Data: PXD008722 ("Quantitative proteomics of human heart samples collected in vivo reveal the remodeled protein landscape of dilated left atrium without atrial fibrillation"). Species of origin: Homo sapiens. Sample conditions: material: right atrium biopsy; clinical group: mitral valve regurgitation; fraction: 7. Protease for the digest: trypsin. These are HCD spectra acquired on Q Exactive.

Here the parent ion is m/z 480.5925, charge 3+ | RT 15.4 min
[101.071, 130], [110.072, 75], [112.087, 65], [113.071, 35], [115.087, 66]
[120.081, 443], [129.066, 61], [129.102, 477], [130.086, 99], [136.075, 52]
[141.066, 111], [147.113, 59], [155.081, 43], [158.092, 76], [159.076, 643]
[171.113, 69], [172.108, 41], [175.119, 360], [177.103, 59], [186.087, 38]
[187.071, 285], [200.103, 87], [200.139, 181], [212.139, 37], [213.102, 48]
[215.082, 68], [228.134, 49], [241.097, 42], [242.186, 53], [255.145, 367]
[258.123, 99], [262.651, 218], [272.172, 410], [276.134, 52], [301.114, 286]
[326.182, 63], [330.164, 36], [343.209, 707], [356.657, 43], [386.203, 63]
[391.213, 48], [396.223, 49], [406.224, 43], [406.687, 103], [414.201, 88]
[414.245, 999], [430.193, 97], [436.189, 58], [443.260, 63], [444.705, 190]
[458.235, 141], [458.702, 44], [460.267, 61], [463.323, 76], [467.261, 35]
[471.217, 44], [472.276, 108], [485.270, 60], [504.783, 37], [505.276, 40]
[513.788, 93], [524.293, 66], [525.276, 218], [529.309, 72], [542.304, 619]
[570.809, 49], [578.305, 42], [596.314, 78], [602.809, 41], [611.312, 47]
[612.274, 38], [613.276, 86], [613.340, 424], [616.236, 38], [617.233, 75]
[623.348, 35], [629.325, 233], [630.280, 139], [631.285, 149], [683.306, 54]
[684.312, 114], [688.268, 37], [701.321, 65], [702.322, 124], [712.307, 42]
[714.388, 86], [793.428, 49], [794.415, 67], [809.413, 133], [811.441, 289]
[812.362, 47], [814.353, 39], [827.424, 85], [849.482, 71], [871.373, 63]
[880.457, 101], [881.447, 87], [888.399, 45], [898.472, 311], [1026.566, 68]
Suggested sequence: DANIKSPTAQAAPR (0.99)
Modified residues: none; Molecular formula: C60H102N20O21; Monoisotopic mass: 1438.7528 Da; Precursor mass error: +2.0 ppm; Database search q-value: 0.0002; Order not shown by the fragments: D1-A2, K5-S6, A9-Q10
Peak annotations:
101.071: immonium Q
112.087: immonium R-NH3
158.092: y1-NH3+
159.076: a2+
172.108: y3++
175.119: y1+
186.087: int(AN)
187.071: b2+
200.103: int(AQ)
200.139: int(NI-CO)
228.134: int(NI)
242.186: int(IK)
255.145: y2-NH3+
272.172: y2+
301.114: b3+
326.182: y3-NH3+
343.209: y3+
386.203: a4+
406.224: y8++
414.201: b4+
414.245: y4+
443.260: int(NIKS)
504.783: y10-H2O++
505.276: y10-NH3++
513.788: y10++
596.314: y6-NH3+
611.312: b6-H2O+
613.340: y6+
629.325: b6+
714.388: y7+
793.428: y8-H2O+
794.415: y8-NH3+
809.413: b8-H2O+
811.441: y8+
827.424: b8+
880.457: b9-H2O+
1026.566: y10+